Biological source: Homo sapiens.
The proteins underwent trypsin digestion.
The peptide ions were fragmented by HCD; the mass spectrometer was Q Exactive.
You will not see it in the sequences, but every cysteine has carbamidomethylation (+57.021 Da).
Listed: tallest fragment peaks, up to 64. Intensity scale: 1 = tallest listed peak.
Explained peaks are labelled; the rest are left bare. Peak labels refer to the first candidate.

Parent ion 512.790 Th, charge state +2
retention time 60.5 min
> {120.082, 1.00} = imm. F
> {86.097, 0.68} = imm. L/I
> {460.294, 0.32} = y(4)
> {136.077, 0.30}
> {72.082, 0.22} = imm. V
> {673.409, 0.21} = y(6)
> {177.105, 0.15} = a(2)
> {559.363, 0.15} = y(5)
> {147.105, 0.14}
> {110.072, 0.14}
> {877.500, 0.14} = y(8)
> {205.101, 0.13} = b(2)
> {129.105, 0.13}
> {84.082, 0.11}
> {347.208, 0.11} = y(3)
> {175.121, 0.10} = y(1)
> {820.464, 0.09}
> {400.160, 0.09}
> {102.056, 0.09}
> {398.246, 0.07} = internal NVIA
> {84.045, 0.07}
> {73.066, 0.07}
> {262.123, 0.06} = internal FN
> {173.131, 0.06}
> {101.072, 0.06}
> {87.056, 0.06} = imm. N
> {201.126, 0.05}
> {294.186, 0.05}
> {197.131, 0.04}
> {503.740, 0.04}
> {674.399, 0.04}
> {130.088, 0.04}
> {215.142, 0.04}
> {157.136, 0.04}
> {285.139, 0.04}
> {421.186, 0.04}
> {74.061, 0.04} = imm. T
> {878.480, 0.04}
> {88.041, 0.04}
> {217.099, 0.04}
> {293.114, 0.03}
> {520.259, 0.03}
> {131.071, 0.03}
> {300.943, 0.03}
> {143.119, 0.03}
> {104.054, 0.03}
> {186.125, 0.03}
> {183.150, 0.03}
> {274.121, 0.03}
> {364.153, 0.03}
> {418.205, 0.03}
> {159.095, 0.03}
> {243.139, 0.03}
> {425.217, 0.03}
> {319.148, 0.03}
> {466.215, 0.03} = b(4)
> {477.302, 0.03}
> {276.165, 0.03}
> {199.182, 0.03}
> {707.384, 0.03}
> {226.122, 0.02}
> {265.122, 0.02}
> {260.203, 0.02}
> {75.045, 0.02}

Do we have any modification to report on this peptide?
No modifications to list.

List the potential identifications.
FGFNVIATR (almost certain)